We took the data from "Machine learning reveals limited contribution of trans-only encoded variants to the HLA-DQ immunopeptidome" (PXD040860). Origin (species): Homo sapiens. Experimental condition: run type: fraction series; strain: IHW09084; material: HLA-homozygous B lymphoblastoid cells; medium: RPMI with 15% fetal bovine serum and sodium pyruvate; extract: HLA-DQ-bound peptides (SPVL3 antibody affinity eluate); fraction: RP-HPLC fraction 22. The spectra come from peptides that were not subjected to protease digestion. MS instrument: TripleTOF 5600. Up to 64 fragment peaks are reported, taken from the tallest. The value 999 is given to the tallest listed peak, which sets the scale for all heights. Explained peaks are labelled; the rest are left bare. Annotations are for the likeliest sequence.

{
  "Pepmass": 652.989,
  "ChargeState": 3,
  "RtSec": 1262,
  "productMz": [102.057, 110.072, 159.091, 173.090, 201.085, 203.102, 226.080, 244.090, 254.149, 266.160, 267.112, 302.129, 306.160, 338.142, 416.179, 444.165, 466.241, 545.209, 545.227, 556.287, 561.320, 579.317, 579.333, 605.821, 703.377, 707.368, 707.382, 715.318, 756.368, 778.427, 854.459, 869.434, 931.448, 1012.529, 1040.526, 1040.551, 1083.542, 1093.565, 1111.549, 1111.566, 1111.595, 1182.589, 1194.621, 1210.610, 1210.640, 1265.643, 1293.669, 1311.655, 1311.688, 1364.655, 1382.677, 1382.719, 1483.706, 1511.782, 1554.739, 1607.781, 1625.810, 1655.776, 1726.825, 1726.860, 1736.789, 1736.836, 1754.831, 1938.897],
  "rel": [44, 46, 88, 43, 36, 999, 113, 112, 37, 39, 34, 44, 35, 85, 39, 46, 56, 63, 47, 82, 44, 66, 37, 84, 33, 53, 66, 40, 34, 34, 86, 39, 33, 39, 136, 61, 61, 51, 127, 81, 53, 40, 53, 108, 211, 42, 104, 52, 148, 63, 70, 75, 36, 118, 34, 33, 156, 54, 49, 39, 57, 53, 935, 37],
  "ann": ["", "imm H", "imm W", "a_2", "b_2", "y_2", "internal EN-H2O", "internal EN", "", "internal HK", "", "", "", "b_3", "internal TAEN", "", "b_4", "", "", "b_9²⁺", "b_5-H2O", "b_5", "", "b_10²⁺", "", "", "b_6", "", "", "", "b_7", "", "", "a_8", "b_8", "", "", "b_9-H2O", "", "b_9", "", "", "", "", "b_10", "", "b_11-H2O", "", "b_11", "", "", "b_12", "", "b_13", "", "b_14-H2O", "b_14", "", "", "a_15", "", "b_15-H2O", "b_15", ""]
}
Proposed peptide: AEHKLQFWAVTAENEPS
Estimated confidence: very strong
Close rivals: n/a
Modified residues: none | Elemental formula: C88H129N23O28 | Calculated monoisotopic mass: 1955.9377 Da | Explained intensity: 72% | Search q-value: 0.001 | Protein match: Lysosomal acid glucosylceramidase (GBA1, P04062) | Protein positions: 260-276 | Neutral mass: 1955.945 Da | Order taken from the database: A1-E2, P16-S17